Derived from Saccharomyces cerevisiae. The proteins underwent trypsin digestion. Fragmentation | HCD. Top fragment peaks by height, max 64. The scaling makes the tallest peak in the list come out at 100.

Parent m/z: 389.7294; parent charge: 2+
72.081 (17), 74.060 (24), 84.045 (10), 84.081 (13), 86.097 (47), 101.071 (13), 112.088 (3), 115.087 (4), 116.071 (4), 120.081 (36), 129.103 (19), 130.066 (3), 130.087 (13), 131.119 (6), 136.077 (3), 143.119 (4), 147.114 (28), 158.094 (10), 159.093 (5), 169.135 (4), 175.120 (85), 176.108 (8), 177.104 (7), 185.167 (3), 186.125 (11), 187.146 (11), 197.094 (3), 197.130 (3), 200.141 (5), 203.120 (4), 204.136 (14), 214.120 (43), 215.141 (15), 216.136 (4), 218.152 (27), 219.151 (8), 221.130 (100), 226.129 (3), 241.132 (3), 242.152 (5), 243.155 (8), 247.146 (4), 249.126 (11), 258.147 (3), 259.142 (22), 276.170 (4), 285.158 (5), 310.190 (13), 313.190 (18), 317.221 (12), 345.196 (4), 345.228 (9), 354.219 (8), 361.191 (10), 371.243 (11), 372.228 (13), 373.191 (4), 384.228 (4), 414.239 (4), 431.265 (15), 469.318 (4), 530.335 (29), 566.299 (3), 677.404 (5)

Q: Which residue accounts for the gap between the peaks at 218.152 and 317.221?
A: The match is valine (V): gap 99.069, residue mass 99.068.

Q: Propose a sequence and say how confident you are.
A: TFVNVAK - 0.99

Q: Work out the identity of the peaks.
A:
- y1, 147.114
- y2, 218.152
- y3, 317.221
- y4, 431.265
- y4++, 216.136
- y5, 530.335
- y6, 677.404
- b2, 249.126
- y1-H2O, 129.103
- y1-NH3, 130.087
- y2-H2O, 200.141
- y4-NH3, 414.239
- a1, 74.060
- a2, 221.130
- NVA internal, 285.158
- VNV internal, 313.190
- FVN internal, 361.191
- VNVA internal, 384.228
- Imm-V, 72.081
- Imm-K-NH3, 84.081
- Imm-F, 120.081

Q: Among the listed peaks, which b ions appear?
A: b2.